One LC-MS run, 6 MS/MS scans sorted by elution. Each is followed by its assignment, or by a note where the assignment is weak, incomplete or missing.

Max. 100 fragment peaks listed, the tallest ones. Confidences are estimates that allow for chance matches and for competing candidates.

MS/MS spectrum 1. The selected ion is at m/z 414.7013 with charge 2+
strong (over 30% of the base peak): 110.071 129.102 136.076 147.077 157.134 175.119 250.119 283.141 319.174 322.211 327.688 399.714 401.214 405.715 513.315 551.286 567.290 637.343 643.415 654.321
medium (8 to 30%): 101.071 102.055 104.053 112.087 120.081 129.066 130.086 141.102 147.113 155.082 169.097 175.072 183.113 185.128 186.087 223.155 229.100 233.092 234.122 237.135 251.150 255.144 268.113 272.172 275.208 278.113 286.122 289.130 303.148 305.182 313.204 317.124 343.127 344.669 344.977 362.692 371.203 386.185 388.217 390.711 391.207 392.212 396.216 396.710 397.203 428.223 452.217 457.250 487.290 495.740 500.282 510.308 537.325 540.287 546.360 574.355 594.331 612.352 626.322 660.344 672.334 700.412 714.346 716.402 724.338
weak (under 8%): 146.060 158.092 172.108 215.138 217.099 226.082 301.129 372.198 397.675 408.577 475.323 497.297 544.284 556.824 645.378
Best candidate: NYVM[Oxidation]ASK
Confidence: 90%
From protein: Lipoprotein (Amuc_0700, B2UQ02); Organism: Akkermansia muciniphila; Measured neutral mass: 827.388 Da
Matched peaks: immonium M (104.05); y1-H2O (129.10); y1-NH3 (130.09); immonium Y (136.08); y1 (147.11); a2 (250.12); b2 (278.11); y3 (305.18); y4-CH4SO (388.22); y4 (452.22); y5-CH4SO (487.29); y5 (551.29); y6 (714.35)

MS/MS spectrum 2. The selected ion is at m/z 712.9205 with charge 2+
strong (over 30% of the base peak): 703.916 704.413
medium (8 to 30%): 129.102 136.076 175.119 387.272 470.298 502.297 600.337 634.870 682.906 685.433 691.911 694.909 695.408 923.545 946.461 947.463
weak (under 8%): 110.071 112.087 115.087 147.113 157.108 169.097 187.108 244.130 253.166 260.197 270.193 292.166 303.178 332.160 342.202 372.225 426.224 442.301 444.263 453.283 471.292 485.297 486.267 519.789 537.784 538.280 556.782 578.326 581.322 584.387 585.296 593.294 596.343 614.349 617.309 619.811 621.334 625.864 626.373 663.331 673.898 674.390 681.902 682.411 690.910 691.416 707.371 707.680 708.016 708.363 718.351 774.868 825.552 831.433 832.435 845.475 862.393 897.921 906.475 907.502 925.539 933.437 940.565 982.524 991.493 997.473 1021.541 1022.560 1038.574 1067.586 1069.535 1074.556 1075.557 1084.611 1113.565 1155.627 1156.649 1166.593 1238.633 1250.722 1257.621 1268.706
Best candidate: LRAPITRDDLVR
Confidence: 90%
From protein: DNA topoisomerase (ATP-hydrolyzing) (Amuc_0128, B2ULS8); Organism: Akkermansia muciniphila; Measured neutral mass: 1423.826 Da
Matched peaks: immonium R-NH3 (112.09); y1-H2O (157.11); y1 (175.12); b2-NH3 (253.17); b2 (270.19); y3 (387.27); internal-ITRD (486.27); y4 (502.30); b9(2+) (519.79); y10(2+) (578.33); b11(2+) (625.86); p-H2O(2+) (703.92); p-NH3(2+) (704.41); b8 (923.55); b9-NH3 (1021.54); b9 (1038.57); y9-NH3 (1067.59); y9 (1084.61); b11 (1250.72)
Further peaks fit a co-eluting peptide: VSYKDLTDAQQR/2 at m/z 712.36, with b2 (187.11); y2 (303.18); b5 (593.29); y6 (718.35); y7 (831.43); y8 (946.46); y9 (1074.56)

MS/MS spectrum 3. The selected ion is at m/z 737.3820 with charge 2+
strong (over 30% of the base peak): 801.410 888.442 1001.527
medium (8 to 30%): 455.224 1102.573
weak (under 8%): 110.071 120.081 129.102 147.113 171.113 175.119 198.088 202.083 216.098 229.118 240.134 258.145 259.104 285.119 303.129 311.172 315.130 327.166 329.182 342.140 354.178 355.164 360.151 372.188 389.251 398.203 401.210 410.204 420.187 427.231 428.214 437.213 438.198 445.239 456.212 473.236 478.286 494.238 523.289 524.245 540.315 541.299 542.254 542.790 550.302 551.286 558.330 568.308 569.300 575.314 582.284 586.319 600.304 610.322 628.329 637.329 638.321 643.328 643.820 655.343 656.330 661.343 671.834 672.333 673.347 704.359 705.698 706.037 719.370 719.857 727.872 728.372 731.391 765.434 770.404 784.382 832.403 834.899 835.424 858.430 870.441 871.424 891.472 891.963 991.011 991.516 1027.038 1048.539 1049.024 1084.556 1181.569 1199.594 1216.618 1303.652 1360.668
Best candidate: LGSNTISPEGETIR
Confidence: 99%
From protein: DNA topoisomerase (ATP-hydrolyzing) (Amuc_1194, B2URD4); Organism: Akkermansia muciniphila; Measured neutral mass: 1472.749 Da
Matched peaks: b2 (171.11); y1 (175.12); internal-NT-H2O (198.09); internal-SN (202.08); internal-NT (216.10); b3-H2O (240.13); b3 (258.15); internal-GSN (259.10); internal-SNT-H2O (285.12); internal-SNT (303.13); internal-NTI-H2O (311.17); internal-NTI (329.18); b4-H2O (354.18); b4-NH3 (355.16); internal-GSNT (360.15); b4 (372.19); y3 (389.25); y7(2+) (401.21); a5 (445.24); b5-H2O (455.22); b5-NH3 (456.21); b5 (473.24); y10-H2O(2+) (542.79); b6-H2O (568.31); y5 (575.31); b6 (586.32); y11-NH3(2+) (600.30); y12-H2O(2+) (643.33); y12-NH3(2+) (643.82); b7-H2O (655.34); b7-NH3 (656.33); y13-H2O(2+) (671.83); y13-H2O(2+) iso1 (672.33); b7 (673.35); y6 (704.36); p-H2O(2+) (728.37); b8 (770.40); y7-NH3 (784.38); y7 (801.41); y8-NH3 (871.42); y8 (888.44); y9 (1001.53); y10-H2O (1084.56); y10 (1102.57); y11-NH3 (1199.59); y11 (1216.62); y12 (1303.65); y13 (1360.67)

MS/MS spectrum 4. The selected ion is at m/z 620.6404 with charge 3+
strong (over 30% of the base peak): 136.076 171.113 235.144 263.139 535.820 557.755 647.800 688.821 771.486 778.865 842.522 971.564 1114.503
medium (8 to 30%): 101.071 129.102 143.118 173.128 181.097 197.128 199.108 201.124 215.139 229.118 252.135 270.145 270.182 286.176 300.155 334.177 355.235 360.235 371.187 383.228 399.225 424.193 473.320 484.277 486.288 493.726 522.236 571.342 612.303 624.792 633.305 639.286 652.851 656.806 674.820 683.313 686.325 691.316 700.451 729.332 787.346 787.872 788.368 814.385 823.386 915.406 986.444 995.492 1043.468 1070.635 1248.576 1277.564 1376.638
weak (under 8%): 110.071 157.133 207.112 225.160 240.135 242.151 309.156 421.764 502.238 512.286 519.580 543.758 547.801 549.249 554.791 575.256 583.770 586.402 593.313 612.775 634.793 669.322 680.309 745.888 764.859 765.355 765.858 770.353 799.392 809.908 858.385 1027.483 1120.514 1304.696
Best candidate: VAELADDGMESVDVPGKK
Confidence: 60%
Not ruled out: something else (40%)
Measured neutral mass: 1858.899 Da
Matched peaks: y1-H2O (129.10); a2 (143.12); b2 (171.11); b3 (300.16); b5 (484.28); y13-NH3(2+) (680.31); y13(2+) (688.82); y13 (1376.64)
Further peaks fit a co-eluting peptide: VAVEAANILRGK/2 at m/z 620.87, with b3 (270.18); y3 (360.24); b4 (399.23); y4 (473.32); y5 (586.40); y6 (700.45); y7 (771.49); y8 (842.52); y9 (971.56); y10 (1070.64)

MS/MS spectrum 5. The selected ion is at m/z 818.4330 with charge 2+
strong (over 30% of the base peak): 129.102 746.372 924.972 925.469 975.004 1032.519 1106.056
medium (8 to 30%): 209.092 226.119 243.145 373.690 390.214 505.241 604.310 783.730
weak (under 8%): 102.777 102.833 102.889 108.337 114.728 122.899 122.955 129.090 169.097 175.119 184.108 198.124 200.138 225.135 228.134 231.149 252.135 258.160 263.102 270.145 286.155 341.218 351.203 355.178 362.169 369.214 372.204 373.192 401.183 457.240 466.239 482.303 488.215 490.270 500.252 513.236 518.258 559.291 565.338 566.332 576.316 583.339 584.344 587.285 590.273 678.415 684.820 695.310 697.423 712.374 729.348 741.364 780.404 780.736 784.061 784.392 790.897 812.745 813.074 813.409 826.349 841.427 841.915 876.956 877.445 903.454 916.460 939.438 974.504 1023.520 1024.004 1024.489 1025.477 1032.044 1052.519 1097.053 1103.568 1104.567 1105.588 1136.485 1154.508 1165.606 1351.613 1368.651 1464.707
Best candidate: NIDKLIIMGGDGSFR
Confidence: 90%
From protein: 6-phosphofructokinase (Amuc_0210, B2UMA5); Organism: Akkermansia muciniphila; Measured neutral mass: 1634.851 Da
Matched peaks: y1 (175.12); a2 (200.14); b2 (228.13); y4 (466.24); b5-H2O (566.33); b5 (584.34); y7 (695.31); b6 (697.42); y8 (826.35); y9 (939.44); y10 (1052.52); y11 (1165.61)
Further peaks fit a co-eluting peptide: NKFDVPATVLTIEYDPNRTCR/3 at m/z 818.08, with b2 (243.15); b3 (390.21); b4 (505.24); b5 (604.31); y6 (746.37)

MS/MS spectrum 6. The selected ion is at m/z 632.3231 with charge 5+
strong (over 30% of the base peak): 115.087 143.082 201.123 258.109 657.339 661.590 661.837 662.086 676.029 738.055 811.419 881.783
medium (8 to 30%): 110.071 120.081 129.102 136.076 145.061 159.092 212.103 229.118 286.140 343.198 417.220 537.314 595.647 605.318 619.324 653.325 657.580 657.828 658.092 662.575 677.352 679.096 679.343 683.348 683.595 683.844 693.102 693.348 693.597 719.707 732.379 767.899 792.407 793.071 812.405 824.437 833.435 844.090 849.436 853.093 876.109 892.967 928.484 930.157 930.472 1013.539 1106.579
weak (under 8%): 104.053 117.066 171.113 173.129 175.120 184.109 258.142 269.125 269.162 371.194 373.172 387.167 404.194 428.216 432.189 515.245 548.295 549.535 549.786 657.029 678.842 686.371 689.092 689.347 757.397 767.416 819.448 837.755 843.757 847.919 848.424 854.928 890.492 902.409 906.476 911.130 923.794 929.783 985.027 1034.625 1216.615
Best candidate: AADLGSPNGYWGLAHLYRLGPDGVEKNMR
Confidence: 99%
From protein: Sel1 domain protein repeat-containing protein (Amuc_1404, B2UKV4); Organism: Akkermansia muciniphila; Measured neutral mass: 3156.579 Da
Matched peaks: immonium M (104.05); immonium H (110.07); a2 (115.09); internal-GS-CO (117.07); immonium Y (136.08); b2 (143.08); internal-GS (145.06); immonium W (159.09); internal-LG (171.11); y1 (175.12); internal-PN-CO (184.11); internal-DL-CO (201.12); internal-PN (212.10); internal-DL (229.12); b3 (258.11); internal-PNG (269.13); internal-DLG (286.14); a4 (343.20); b4 (371.19); internal-DLGS (373.17); y7(2+) (417.22); b5 (428.22); internal-PNGY (432.19); b6 (515.25); y4 (548.30); y15(3+) (595.65); y16(3+) (619.32); y17(3+) (657.03); y18(3+) (676.03); y5 (677.35); y12(2+) (686.37); y19(3+) (738.06); y13(2+) (767.90); y20(3+) (792.41); y21(3+) (811.42); b16(2+) (812.41); y14(2+) (824.44); y7 (833.44); y22(3+) (849.44); y23(3+) (881.78); y15(2+) (892.97); y16(2+) (928.48); y17(2+) (985.03); y18(2+) (1013.54); y19(2+) (1106.58); y21(2+) (1216.62)

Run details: Sample organism: Akkermansia muciniphila ATCC BAA-835. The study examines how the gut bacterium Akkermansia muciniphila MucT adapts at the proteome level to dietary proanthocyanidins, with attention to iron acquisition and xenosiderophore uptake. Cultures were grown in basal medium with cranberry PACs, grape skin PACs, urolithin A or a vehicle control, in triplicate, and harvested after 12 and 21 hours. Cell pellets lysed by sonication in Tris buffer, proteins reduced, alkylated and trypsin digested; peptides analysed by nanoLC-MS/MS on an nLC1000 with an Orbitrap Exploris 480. Recorded for this sample: strain: MucT (ATCC BAA-835); material: cells; medium: basal medium; treatment: vehicle control; time: 12 h. Digestion was done with trypsin. These are HCD spectra acquired on Orbitrap Exploris 480.